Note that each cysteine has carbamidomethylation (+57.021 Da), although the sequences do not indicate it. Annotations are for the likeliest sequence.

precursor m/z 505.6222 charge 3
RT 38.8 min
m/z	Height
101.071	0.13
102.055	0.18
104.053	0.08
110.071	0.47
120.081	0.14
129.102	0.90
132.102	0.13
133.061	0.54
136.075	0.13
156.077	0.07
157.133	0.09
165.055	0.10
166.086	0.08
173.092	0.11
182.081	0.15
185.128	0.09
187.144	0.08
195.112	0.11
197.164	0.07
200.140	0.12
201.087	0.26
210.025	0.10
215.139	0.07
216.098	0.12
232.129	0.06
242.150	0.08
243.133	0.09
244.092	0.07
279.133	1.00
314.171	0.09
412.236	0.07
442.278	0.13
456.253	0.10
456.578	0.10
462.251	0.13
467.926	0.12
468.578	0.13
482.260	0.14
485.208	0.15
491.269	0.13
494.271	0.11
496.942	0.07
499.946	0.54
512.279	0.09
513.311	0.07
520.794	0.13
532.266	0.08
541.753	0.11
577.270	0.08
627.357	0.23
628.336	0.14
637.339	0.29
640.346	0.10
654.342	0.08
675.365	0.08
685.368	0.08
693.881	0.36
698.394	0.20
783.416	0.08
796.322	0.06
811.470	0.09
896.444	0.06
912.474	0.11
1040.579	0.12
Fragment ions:
ion	m/z
y1+	132.102
y6+	675.365
y11++	637.339
y12++	693.881
b9+	1040.579
b9++	520.794
y2-H2O+	242.150
y2-NH3+	243.133
y11-H2O++	628.336
y12-NH3++	685.368
b7-NH3++	412.236
b9-NH3++	512.279
precursor-NH3+++	499.946
int(LAE)	314.171
Q immonium	101.071
E immonium	102.055
Call: KLERLAEAEKSQL - strong
Modifications: none | Molecular formula: C65H115N19O22 | Error: -1.1 ppm | Bonds covered: 5 of 12 | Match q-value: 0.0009 | Organism: Homo sapiens | Observed mass: 1513.845 Da | Residues whose order the peaks leave open: E3-E7, A8-E9, K10-Q12

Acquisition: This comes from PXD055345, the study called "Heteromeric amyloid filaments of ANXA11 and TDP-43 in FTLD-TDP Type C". In terms of species, the sample is from Homo sapiens. Sample details: material: prefrontal cortex, sarkosyl-insoluble filament extract; clinical group: FTLD-TDP type C; extract: sarkosyl-insoluble, chymotrypsin digest; fraction: 1. Digestion protease: chymotrypsin. Spectra were recorded on Q Exactive Plus using HCD fragmentation.